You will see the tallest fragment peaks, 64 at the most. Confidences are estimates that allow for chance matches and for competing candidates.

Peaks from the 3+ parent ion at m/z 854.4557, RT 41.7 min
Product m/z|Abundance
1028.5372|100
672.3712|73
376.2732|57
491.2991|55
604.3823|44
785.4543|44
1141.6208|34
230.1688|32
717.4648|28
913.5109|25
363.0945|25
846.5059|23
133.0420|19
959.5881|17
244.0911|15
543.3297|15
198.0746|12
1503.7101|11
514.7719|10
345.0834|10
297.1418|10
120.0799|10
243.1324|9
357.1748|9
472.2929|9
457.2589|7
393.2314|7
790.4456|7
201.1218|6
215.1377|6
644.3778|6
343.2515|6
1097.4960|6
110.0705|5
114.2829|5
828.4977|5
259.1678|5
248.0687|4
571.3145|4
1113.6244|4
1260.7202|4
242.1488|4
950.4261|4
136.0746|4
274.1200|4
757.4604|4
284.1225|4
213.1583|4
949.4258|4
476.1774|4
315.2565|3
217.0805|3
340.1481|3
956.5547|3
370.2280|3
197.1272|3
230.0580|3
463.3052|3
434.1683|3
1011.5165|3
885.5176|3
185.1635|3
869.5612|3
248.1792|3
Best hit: [TMT6plex]-IEAELQDIC[Carbamidomethyl]SDVLELLDK[TMT6plex] (confident, 99%)
Modifications: a TMT 6/10/11-plex tag on the N-terminus, carbamidomethylation on C9 and a TMT 6/10/11-plex tag on K18; Elemental formula: C106[13C]8H191N23[15N]2O38S; Precursor error: -10.1 ppm; Bond coverage: 16 of 17
Fragment ions: imm C(cam) 133.04, VL-CO internal 185.16, VL internal 213.16, EL-CO internal 215.14, C[Carbamidomethyl]S-H2O internal 230.06, cleaved tag 230.17, LQ internal 242.15, EL internal 243.13, QD internal 244.09, C[Carbamidomethyl]S internal 248.07, IC[Carbamidomethyl] internal 274.12, a1 315.26, b1 343.25, C[Carbamidomethyl]SD-H2O internal 345.08, LQD internal 357.17, C[Carbamidomethyl]SD internal 363.09, y1 376.27, b2 472.29, DIC[Carbamidomethyl]S internal 476.18, y2 491.30, b3 543.33, y3 604.38, a4 644.38, b4 672.37, y4 717.46, a5 757.46, b5 785.45, y5-H2O 828.50, y5 846.51, a6 885.52, b6 913.51, y6 959.59, b7-NH3 1011.52, b7 1028.54, a8 1113.62, b8 1141.62, y9 1260.72, b11 1503.71

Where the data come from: Peptides were generated by digestion with trypsin. Method used for fragmentation: HCD.